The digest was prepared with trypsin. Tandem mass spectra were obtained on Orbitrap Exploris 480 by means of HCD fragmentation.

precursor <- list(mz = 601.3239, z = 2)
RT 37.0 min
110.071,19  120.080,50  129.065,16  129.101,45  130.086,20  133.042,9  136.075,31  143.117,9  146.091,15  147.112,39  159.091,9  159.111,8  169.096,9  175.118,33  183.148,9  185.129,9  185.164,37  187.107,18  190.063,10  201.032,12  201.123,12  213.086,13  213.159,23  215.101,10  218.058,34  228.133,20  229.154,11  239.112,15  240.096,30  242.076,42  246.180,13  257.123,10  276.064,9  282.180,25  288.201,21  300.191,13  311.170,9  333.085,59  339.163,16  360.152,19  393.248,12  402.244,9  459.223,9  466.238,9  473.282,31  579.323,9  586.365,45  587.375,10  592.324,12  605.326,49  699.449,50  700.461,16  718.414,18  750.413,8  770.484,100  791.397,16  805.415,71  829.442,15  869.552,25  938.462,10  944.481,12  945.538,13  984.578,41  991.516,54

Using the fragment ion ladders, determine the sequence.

The 2+ precursor at m/z 601.3239 corresponds to a neutral mass of 1200.633 Da.

The y-ion series, read from the C-terminus, with a start of 19.018 (water plus a proton):
y1 175.118: +156.100 = R
y2 288.201: +113.083 = L/I
y3 402.244: +114.043 = N
y4 473.282: +71.038 = A
y5 586.365: +113.083 = L/I
y6 699.449: +113.084 = L/I
y7 770.484: +71.035 = A
y8 869.552: +99.068 = V
y9 984.578: +115.026 = D
Gap from the last y ion to MH+: 217.06 = maybe C(+57.02) + G; order not shown

b ladder, starting at 1.007 for a proton, read from the N-terminus:
b2 218.058: +217.051 = maybe C(+57.02) + G; order not shown
b3 333.085: +115.027 = D

So far the sequence reads <gap 217.051>DVALLANLR, with masses in place of the unread parts. L stands for leucine or isoleucine, which have the same mass.

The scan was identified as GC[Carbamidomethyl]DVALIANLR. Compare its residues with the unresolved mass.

- GC[Carbamidomethyl]: calculated 217.052, observed 217.051
Whole peptide: calculated 1200.628 Da, measured 1200.633.

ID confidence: 0.99
Labelled peaks:
175.12	y1
288.20	y2
402.24	y3
473.28	y4
586.37	y5
699.45	y6
770.48	y7
869.55	y8
984.58	y9
218.06	b2
333.09	b3
190.06	a2
133.04	C(cam) immonium
Further peaks fit a co-eluting peptide: QQVQLPDFVK, 2+, precursor 601.33. Ions: y1 147.11, y2 246.18, b2 257.12, y3 393.25, y5 605.33, y6 718.41, y8 945.54